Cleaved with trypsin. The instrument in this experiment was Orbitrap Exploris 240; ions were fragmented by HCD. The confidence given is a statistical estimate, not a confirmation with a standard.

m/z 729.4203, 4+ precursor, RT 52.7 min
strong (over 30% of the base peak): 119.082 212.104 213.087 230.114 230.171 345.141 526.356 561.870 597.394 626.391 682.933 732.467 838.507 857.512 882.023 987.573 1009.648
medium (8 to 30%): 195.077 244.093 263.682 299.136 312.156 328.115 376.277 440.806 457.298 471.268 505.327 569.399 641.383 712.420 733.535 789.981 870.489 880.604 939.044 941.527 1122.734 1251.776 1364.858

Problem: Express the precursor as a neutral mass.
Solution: 2913.652 Da, found by subtracting 1.00728 from the m/z and multiplying the difference by 4.

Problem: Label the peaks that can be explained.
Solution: 376.28 [y1 +K(+229.16)], 733.54 [y2 +K(+229.16)], 880.60 [y3 +F], 440.81 [y3++], 1009.65 [y4 +E], 505.33 [y4++], 1122.73 [y5 +I], 561.87 [y5++], 1251.78 [y6 +E], 626.39 [y6++], 1364.86 [y7 +L], 682.93 [y7++], 732.47 [y8++ +V], 789.98 [y9++ +D], 838.51 [y10++ +P], 882.02 [y11++ +S], 939.04 [y12++ +N], 987.57 [y13++ +P], 857.51 [y17+++], 230.11 [b2 +TQ], 345.14 [b3 +D], 870.49 [b6 +PAK(+229.16)], 941.53 [b7 +A], 471.27 [b7++], 212.10 [b2-H2O], 213.09 [b2-NH3], 328.12 [b3-NH3], 244.09 [internal QD], 299.14 [internal PNS], 312.16 [internal PDV], 526.36 [internal PAK(+229.16)], 597.39 [internal PAK(+229.16)A], 641.38 [internal DPAK(+229.16)], 230.17 [tag ion]

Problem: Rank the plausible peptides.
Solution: TQDPAK(+229.16)APNSPDVLEIEFK(+229.16)K(+229.16)
Certainty: 99%

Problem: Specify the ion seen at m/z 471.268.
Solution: The m/z 471.268 peak is b7++, meaning the first 7 residues (TQDPAKA), charge 2+.

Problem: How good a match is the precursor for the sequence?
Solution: We calculate m/z 729.4178, so the error is +3.5 ppm.